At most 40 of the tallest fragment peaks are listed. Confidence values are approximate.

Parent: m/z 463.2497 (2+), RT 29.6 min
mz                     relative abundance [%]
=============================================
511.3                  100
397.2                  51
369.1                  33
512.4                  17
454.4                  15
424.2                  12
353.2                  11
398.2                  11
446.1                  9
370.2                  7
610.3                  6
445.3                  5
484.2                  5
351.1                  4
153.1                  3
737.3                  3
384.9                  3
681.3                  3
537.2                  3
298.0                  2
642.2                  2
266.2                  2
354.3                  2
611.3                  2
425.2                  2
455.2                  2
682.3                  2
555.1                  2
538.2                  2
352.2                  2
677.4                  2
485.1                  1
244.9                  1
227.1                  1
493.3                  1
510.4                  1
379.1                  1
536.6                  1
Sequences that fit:
- EDAVSASLK[Label:13C(6)] | 99%
Modifications: a heavy SILAC label on K9
Elemental formula: C32[13C]6H66N10O16
Precursor error: -1.2 ppm
Share of listed intensity explained: 75%
Bonds covered: 7 of 8
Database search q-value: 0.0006
Protein's organism: Mus musculus
Order taken from the database: E1-D2
Peak annotations: 153.1 y1 | 266.2 y2 | 298.0 b3-H2O | 353.2 y3 | 354.3 y3 iso1 | 397.2 b4-H2O | 398.2 b4-H2O iso1 | 424.2 y4 | 425.2 y4 iso1 | 454.4 prec-H2O(2+) | 484.2 b5-H2O | 485.1 b5-H2O iso1 | 511.3 y5 | 512.4 y5 iso1 | 610.3 y6 | 611.3 y6 iso1 | 642.2 b7-H2O | 681.3 y7

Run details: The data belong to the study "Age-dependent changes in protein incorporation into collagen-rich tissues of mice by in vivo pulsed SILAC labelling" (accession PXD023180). This sample is of Mus musculus origin. Recorded for this sample: treatment: pulsed SILAC heavy lysine diet. Digestion was done with trypsin. Fragmented using CID. The fragment scans are low resolution (about ±0.5 m/z).